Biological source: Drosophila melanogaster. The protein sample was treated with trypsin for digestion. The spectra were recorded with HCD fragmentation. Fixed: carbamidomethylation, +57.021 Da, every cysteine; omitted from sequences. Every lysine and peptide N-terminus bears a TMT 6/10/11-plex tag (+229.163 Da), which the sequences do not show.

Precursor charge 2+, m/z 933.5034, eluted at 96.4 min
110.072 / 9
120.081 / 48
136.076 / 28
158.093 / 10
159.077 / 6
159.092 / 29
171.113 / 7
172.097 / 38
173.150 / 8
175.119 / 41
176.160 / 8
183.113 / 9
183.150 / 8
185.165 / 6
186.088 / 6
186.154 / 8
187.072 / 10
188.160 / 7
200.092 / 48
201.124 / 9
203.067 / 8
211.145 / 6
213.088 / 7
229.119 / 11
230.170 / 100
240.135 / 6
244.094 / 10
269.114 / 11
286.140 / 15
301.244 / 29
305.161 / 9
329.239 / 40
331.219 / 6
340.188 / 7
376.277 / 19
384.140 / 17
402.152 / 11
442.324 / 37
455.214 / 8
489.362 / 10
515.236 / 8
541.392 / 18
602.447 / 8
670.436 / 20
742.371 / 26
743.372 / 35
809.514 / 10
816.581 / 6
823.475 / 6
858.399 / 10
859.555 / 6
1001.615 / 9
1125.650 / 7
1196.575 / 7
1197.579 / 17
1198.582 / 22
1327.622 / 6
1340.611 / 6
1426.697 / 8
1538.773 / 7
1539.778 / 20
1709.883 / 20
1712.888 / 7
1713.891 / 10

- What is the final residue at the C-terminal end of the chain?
  R, arginine.

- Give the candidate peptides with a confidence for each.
  VLVEPIEDWSFFR
ID confidence: confident, 99%
Also possible: none

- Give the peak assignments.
  230.17: intact tag
120.08: immonium F
175.12: y1
329.24: b1
442.32: b2
159.09: immonium W
301.24: a1
742.37: y5
670.44: b4
541.39: b3
158.09: y1-NH3
305.16: y2-NH3
455.21: internal PIED
1196.58: y9
340.19: internal EPI

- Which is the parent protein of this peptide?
  Large ribosomal subunit protein uL24m (mRpL24, Q9VMY1), residues 74 to 86.

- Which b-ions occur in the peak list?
  b1, b2, b3 and b4.

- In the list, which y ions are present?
  y1, y5 and y9.

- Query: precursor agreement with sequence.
  -0.2 ppm, based on a calculated m/z of 933.5036.